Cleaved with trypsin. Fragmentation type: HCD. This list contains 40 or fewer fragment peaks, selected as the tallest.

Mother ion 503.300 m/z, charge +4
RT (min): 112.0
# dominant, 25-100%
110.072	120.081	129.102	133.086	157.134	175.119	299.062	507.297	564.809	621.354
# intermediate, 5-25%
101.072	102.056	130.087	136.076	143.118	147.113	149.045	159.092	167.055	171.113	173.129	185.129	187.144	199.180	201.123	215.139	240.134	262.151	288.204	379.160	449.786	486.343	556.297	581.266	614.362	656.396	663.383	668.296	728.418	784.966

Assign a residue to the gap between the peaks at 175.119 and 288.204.
The interval measures 113.085 and matches leucine or isoleucine (L/I), residue mass 113.084.

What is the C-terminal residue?
Arginine [R].

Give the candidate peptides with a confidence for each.
1. LAEKLTILN(+0.98)DRGQGVLIR | 99%

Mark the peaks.
- immonium Q, 101.072
- immonium E, 102.056
- a2, 157.134
- y1, 175.119
- b2, 185.129
- y2, 288.204
- y8++, 449.786
- y9++, 507.297
- y10-NH3++, 556.297
- y10++, 564.809
- y11++, 621.354
- b6, 656.396
- b12++, 663.383
- y13++, 728.418
- y14++, 784.966